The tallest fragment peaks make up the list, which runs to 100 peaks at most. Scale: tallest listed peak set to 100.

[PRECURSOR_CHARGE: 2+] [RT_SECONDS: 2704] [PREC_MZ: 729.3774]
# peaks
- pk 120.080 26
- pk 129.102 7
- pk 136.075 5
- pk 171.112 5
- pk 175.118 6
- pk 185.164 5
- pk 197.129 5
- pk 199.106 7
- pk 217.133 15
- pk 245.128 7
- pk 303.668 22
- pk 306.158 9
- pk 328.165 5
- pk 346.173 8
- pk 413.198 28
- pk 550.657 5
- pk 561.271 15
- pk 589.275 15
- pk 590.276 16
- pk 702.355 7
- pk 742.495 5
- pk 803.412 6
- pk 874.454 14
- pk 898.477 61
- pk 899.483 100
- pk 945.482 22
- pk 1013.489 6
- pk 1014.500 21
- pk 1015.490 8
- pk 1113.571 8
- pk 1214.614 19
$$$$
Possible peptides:
1) FPTVDPVLGPEMR | 0.99
Calculated mass: 1456.7384 Da; Mass error: +1.2 ppm; Cleavages seen: 7 of 12; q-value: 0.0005; Measured neutral mass: 1456.740 Da; Residues the ladder does not order: F1-P2, V4-D5, P6-V7, G9-E11
Identified fragments: 120.080: Imm-F | 175.118: y1 | 217.133: a2 | 245.128: b2 | 306.158: y2 | 328.165: b3-H2O | 346.173: b3 | 413.198: internal PTVD | 589.275: y5 | 702.355: y6 | 898.477: y8

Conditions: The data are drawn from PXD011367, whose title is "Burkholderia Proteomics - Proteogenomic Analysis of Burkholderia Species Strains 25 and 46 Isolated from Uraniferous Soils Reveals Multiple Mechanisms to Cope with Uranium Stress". Material from Burkholderia sp. H5.7(2011) was analysed. Conditions of this sample: strain: SRS-46; genome: SAMN08567954; material: cells; treatment: uranyl nitrate; dose: 1000 µM uranium; time: 1 day; medium: 4 M medium with 0.04% yeast extract. Cleaved with trypsin. These spectra were measured on Q Exactive.